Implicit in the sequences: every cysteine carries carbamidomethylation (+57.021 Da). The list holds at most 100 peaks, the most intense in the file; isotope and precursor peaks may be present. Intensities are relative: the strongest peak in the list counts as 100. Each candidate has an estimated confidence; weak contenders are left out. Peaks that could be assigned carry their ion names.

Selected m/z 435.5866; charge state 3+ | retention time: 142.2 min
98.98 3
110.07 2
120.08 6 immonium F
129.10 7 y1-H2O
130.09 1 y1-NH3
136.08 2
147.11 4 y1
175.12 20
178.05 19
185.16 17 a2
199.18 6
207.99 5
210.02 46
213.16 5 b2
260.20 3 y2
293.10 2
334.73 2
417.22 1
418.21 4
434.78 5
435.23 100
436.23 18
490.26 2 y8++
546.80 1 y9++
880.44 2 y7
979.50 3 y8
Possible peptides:
  VLIVDDKFN[+0.9840]LK	0.90
Elemental formula: C61H101N13O18
Theoretical neutral mass: 1303.7388 Da
Mass error: -0.6 ppm
Backbone bonds with an ion: 5 of 10
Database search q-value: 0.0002
From protein: Inosine-5'-monophosphate dehydrogenase (guaB, Q88P22)
Position in protein: 182-192
Protein's organism: Pseudomonas putida
Neutral mass: 1303.738 Da
Order not shown by the fragments: V1-L2, D5-N9

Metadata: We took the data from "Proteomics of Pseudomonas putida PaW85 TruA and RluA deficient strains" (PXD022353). Sampled organism(s): Pseudomonas putida KT2440. Conditions of this sample: strain: PaW85 (KT2440 isogenic); material: whole cells; genotype: rluA deletion; medium: M9 glucose + casamino acids; time: mid-log phase. The enzyme used for digestion was trypsin. Acquisition was done on LTQ Orbitrap XL.